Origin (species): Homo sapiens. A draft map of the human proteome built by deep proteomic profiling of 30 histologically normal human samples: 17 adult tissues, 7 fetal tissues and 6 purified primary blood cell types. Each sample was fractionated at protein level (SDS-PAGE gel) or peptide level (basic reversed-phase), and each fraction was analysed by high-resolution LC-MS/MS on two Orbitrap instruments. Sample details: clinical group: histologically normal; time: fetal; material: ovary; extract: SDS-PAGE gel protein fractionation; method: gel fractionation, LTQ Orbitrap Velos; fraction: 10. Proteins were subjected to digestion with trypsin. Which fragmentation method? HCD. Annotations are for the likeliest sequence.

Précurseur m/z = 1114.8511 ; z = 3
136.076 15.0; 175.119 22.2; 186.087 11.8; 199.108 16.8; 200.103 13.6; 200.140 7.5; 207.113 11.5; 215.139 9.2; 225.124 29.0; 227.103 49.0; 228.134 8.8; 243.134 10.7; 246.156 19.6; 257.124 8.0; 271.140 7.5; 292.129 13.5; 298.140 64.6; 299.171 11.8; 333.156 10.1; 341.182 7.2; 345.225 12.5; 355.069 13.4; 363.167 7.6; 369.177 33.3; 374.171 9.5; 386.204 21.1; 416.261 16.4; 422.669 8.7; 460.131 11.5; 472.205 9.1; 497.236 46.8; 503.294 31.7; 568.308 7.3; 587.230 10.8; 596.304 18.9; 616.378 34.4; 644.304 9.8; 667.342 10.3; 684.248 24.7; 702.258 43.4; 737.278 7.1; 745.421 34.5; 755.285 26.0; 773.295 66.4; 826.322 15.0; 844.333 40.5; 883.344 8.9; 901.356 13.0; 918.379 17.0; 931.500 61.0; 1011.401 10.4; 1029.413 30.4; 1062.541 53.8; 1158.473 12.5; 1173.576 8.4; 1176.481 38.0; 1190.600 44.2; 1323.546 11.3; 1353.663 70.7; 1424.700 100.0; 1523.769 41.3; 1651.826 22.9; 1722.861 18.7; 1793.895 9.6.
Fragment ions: 175.119: y1, 246.156: y2, 345.225: y3, 416.261: y4, 503.294: y5, 616.378: y6, 745.421: y7, 931.500: y8, 1062.541: y9, 1190.600: y10, 1353.663: y11, 1424.700: y12, 1523.769: y13, 1651.826: y14, 1722.861: y15, 1793.895: y16, 243.134: b2, 472.205: b5, 587.230: b6, 702.258: b7, 773.295: b8, 844.333: b9, 901.356: b10, 1029.413: b11, 1176.481: b12, 1323.546: b13, 1173.576: y10-NH3, 225.124: b2-H2O, 684.248: b7-H2O, 755.285: b8-H2O, 826.322: b9-H2O, 883.344: b10-H2O, 1011.401: b11-H2O, 1158.473: b12-H2O, 215.139: a2, 186.087: internal-GQ, 199.108: internal-PE-CO, 200.103: internal-AQ, 200.140: internal-QV-CO, 227.103: internal-PE, 228.134: internal-QV, 257.124: internal-AGQ, 271.140: internal-AAQ, 292.129: internal-YQ, 298.140: internal-PEA, 299.171: internal-AQV, 333.156: internal-GQF, 363.167: internal-AYQ, 369.177: internal-PEAA, 374.171: internal-FPE, 497.236: internal-PEAAQ, 596.304: internal-PEAAQV, 136.076: imm(Y)
Proposed peptides:
  (ac)-LSGGDDDAAGQFFPEAAQVAYQMWELSAVAR (99%)
Modifications: acetylation on the N-terminus
Theoretical neutral mass: 3341.5299 Da
Precursor error: +0.5 ppm
Intensity explained: 92%
Backbone bonds with an ion: 26 of 30
From protein: Annexin A6 (ANXA6, P08133)
Protein's organism: Homo sapiens
Stretches of unproven order: L1-S2, G3-D5, P14-E15